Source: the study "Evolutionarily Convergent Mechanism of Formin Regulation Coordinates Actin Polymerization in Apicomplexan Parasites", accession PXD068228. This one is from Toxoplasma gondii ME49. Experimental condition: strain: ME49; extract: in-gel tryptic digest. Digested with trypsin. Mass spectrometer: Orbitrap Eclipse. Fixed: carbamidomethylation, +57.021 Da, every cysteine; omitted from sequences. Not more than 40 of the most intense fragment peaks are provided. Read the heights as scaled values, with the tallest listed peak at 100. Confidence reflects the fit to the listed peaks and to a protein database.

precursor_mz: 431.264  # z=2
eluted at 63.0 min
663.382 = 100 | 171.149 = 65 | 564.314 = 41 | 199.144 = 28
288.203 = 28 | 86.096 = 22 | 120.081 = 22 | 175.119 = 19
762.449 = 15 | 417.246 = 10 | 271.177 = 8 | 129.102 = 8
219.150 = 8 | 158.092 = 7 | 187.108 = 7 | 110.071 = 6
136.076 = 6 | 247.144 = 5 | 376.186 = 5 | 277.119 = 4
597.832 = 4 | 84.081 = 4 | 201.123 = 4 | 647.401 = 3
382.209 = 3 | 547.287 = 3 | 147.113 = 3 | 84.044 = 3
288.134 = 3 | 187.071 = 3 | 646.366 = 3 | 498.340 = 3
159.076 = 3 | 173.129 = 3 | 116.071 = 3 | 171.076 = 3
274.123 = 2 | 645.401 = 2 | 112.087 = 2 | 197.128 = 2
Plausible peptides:
  VVVFELR 99%
Modified residues: none
Chemical formula: C41H68N10O10
Theoretical neutral mass: 860.5120 Da
Explained intensity: 84%
Cleavages seen: 6 of 6
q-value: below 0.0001
Taxon: Toxoplasma gondii
Neutral mass: 860.513 Da
Stretches of unproven order: none
Peak annotations:
| m/z | ion |
|---|---|
| 84.044 | imm(E-H2O) |
| 86.096 | imm(L/I) |
| 112.087 | imm(R-NH3) |
| 120.081 | imm(F) |
| 158.092 | y1-NH3 |
| 171.149 | a2 |
| 175.119 | y1 |
| 199.144 | b2 |
| 219.150 | internal VF-CO |
| 247.144 | internal VF |
| 271.177 | y2-NH3 |
| 277.119 | internal FE |
| 288.203 | y2 |
| 376.186 | internal VFE |
| 417.246 | y3 |
| 547.287 | y4-NH3 |
| 564.314 | y4 |
| 663.382 | y5 |
| 762.449 | y6 |